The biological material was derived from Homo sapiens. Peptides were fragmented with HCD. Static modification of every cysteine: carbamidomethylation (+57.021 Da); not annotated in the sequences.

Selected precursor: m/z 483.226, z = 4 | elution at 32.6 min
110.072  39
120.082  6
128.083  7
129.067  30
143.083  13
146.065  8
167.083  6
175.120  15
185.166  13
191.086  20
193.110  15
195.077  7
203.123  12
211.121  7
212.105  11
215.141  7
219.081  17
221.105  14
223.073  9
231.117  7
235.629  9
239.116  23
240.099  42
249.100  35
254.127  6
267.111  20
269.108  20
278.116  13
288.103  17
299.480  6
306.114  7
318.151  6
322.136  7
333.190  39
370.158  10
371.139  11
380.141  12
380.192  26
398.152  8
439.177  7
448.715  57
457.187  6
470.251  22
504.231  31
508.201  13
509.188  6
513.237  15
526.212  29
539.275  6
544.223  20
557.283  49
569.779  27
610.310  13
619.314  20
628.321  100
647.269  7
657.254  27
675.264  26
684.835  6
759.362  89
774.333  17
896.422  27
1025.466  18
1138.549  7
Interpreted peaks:
628.32: y6+
759.36: y7+
448.72: y8++
557.28: y5+
240.10: b2-NH3+
333.19: y3+
110.07: imm. H
249.10: int(EH-H2O)
504.23: y9-H2O++
896.42: y8+
569.78: y10++
380.19: y10+++
675.26: b6-H2O+
239.12: b2-H2O+
470.25: y4+
269.11: int(HM)
619.31: y11++
544.22: b5-H2O+
267.11: int(EH)
191.09: int(MS-CO)
1025.47: y9+
774.33: b7-H2O+
219.08: int(MS)
288.10: int(MSS-H2O)
513.24: y9++
175.12: y1+
610.31: y6-H2O+
203.12: int(MV-CO)
380.14: int(EHM-H2O)
371.14: b3-NH3+
370.16: b3-H2O+
235.63: y4++
398.15: int(EHM)
1138.55: y10+
306.11: int(MSS)
231.12: int(MV)
299.48: y8+++
457.19: b4-H2O+
539.28: y5-H2O+
684.84: y12++
318.15: int(SMV)
Call: QQMSSMVIEHMASHGTR [99%]
Modifications: none
Share of listed intensity explained: 78%
Bond coverage: 11 of 16
Protein match: Thioredoxin reductase 2, mitochondrial (TXNRD2, Q9NNW7)
Position in protein: 258-274
Neutral mass: 1928.875 Da
Order taken from the database: Q1-S5, G15-T16